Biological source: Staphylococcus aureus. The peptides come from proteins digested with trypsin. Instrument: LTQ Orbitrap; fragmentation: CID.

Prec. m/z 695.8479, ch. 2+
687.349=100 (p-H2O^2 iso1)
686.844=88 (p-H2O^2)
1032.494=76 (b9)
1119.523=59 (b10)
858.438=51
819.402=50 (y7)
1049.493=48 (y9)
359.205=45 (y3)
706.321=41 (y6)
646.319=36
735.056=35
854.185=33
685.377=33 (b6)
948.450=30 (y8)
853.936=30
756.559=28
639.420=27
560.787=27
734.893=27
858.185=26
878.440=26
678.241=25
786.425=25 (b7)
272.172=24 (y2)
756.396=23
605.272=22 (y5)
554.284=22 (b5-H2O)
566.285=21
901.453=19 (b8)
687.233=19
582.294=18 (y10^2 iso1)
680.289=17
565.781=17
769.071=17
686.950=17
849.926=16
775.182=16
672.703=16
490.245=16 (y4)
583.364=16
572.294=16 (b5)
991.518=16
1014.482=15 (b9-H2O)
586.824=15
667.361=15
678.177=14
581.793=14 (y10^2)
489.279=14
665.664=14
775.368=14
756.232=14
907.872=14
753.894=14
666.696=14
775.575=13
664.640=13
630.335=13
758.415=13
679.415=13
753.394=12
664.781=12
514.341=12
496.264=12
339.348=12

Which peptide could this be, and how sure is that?
DLLTEITDMSPR
Confidence: very high, 99%